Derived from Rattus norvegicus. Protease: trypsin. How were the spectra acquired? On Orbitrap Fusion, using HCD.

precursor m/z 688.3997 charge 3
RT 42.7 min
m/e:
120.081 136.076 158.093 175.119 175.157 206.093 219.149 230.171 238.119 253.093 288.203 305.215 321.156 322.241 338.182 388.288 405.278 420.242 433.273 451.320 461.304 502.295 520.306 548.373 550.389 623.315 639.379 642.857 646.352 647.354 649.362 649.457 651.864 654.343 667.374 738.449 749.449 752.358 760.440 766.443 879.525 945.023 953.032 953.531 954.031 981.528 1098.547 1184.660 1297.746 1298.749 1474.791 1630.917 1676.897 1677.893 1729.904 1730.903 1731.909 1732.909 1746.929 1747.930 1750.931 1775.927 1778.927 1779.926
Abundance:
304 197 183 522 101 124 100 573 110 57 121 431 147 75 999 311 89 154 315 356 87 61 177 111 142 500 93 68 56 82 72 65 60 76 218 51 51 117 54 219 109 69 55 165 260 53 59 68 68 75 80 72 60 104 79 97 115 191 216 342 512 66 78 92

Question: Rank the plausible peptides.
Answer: (tmtpro)-QSFVLK(tmtpro)EGVEYR, probability 0.99

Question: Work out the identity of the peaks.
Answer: 120.081 (Imm-F), 136.076 (Imm-Y), 158.093 (y1-NH3), 175.119 (y1), 305.215 (cleaved tag), 321.156 (y2-NH3), 338.182 (y2), 405.278 (a1), 433.273 (b1), 502.295 (b2-H2O), 520.306 (b2), 623.315 (y5), 639.379 (a3), 649.362 (b3-H2O), 667.374 (b3), 738.449 (a4), 749.449 (b8²⁺), 752.358 (y6), 766.443 (b4), 879.525 (b5), 1184.660 (y7), 1297.746 (y8), 1298.749 (y8 isotope), 1630.917 (y11)